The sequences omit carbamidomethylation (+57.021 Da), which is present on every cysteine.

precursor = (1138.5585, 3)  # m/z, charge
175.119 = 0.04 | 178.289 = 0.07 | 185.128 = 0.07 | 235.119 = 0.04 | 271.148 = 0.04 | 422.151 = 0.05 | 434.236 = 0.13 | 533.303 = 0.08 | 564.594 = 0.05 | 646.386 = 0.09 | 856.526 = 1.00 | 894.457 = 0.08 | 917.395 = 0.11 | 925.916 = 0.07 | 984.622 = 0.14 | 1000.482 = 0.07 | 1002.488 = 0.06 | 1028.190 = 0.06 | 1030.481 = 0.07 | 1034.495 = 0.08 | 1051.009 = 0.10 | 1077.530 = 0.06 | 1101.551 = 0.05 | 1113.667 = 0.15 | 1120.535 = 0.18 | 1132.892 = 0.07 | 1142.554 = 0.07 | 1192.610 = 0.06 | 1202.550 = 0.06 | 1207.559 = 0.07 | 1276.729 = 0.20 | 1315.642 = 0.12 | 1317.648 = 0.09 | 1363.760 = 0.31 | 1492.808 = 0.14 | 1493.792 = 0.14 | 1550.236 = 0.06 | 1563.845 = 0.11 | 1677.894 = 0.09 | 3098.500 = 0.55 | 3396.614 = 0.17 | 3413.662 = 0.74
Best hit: IAMPHDDHITALCFNNAESYEKPILVTASR, 99%
Modified residues: only the fixed ones
Elemental formula: C149H233N41O47S2
Calculated mass: 3412.6544 Da
Matched intensity: 77%
Backbone bonds with an ion: 19 of 29
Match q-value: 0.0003
Protein: WD repeat-containing protein 75 (Wdr75, Q3U821)
Species: Mus musculus
Peaks accounted for:
856.526 y8
3413.662 precursor
3098.500 y27
1363.760 y12
1276.729 y11
1113.667 y10
1492.808 y13
984.622 y9
434.236 y4
1315.642 b12
917.395 b8
1563.845 y14
1317.648 y23²⁺
1677.894 y15
646.386 y6
533.303 y5
1030.481 b9
185.128 b2
925.916 b16²⁺
1132.892 precursor-NH3³⁺
1202.550 b11
1002.488 a9
1192.610 y21²⁺
422.151 int. CFN
235.119 int. PH
175.119 y1

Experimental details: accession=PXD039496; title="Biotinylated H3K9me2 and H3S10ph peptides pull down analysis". The sample was obtained from Mus musculus. Experimental condition: strain: EGFP-SSC cell line; material: spermatogonial stem cell lysate; treatment: H3S10ph peptide bait; time: 48 h differentiation co-culture; extract: biotin-streptavidin peptide pull-down, on-bead digest. Protein cleavage by trypsin. MS/MS acquired on Orbitrap Fusion Lumos. Charge deconvolution was applied to those fragments whose charge was readable.